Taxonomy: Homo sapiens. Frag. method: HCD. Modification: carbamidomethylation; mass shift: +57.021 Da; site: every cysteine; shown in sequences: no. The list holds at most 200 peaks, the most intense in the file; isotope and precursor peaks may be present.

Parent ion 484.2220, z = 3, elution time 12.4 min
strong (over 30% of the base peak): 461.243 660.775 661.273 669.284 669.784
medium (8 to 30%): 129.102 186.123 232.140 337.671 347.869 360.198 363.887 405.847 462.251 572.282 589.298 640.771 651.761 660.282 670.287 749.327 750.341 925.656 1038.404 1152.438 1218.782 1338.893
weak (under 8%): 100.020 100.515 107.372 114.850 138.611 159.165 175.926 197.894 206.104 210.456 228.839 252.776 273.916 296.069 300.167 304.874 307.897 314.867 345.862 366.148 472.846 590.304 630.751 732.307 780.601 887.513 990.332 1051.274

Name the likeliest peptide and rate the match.
IGKNCECQTQGR
Reliability: 99%

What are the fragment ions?
GK internal (186.123) | y2 (232.140) | GKN internal (300.167) | y3 (360.198) | y4 (461.243) | y4 iso1 (462.251) | y5-17 (572.282) | y5 (589.298) | y5 iso1 (590.304) | y10^2 (640.771) | y11-18^2 (660.282) | y11-17^2 (660.775) | y11-17^2 iso1 (661.273) | y11^2 (669.284) | y11^2 iso1 (669.784) | y11^2 iso2 (670.287) | y6-17 (732.307) | y6 (749.327) | y8 (1038.404) | y9 (1152.438)